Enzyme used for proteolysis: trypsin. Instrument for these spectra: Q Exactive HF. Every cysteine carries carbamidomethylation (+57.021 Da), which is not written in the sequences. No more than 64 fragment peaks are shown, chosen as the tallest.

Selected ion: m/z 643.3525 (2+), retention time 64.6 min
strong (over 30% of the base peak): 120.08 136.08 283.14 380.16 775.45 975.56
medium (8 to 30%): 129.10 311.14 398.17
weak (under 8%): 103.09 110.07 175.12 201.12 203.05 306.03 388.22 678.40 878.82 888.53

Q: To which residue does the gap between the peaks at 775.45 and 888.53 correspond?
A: The gap is 113.08, which matches leucine or isoleucine (L/I), residue mass 113.08.

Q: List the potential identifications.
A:
1) YFSLPSVVFAR, confident

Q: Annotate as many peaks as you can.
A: {"imm F": 120.08, "imm Y": 136.08, "y(1)": 175.12, "SL internal": 201.12, "a(2)": 283.14, "b(2)": 311.14, "b(3)-H2O": 380.16, "y(7)^2+": 388.22, "b(3)": 398.17, "y(6)": 678.40, "y(7)": 775.45, "y(8)": 888.53, "y(9)": 975.56}

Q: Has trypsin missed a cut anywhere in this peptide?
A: No.

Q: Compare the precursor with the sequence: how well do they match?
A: The theoretical value, m/z 643.3506, yields a relative error of +2.9 ppm.

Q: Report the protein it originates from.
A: UDP-glucuronosyltransferase 1A7 (UGT1A7, Q9HAW7), residues 160 to 170; it is shared, with other genes numbering 2.

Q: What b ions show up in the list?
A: b2 and b3.